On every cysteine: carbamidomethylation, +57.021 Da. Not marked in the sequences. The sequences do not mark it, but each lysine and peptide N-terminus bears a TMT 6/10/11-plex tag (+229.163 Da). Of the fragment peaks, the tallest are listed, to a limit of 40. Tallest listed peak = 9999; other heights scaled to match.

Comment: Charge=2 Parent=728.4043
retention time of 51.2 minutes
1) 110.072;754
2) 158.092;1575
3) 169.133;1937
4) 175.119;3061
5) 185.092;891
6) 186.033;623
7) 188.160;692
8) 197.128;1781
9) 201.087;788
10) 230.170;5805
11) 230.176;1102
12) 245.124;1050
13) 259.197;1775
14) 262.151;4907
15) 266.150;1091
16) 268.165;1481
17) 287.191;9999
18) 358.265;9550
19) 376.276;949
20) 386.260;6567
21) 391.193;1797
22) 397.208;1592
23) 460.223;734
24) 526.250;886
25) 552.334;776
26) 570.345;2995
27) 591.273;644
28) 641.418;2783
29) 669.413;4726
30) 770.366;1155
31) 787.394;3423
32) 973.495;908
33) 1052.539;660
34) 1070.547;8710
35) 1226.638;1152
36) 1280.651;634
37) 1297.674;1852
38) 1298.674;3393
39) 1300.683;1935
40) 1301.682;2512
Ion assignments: 158.092 -> y1-NH3; 169.133 -> VP-CO internal; 175.119 -> y1; 185.092 -> PS internal; 197.128 -> VP internal; 201.087 -> AE internal; 230.170 -> whole tag; 245.124 -> y2-NH3; 259.197 -> a1; 262.151 -> y2; 268.165 -> PVA internal; 287.191 -> b1; 358.265 -> a2; 386.260 -> b2; 391.193 -> y3; 397.208 -> PVAE internal; 526.250 -> PVAEE internal; 552.334 -> b4-H2O; 570.345 -> b4; 591.273 -> y5; 641.418 -> a5; 669.413 -> b5; 770.366 -> y7-NH3; 787.394 -> y7; 973.495 -> y9; 1052.539 -> y10-H2O; 1070.547 -> y10
Leading candidate: GVPSVPVAEESR (confidence 99%)
Error: +0.6 ppm
Matched intensity: 83%
Cleavages seen: 9 of 11
Taxon: Homo sapiens

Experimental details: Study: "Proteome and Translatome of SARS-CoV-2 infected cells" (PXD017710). Species sampled: Homo sapiens. Sample details: run type: fraction series; material: cells; fraction: 2. Digestion was done with trypsin. Setup: Q Exactive HF, HCD.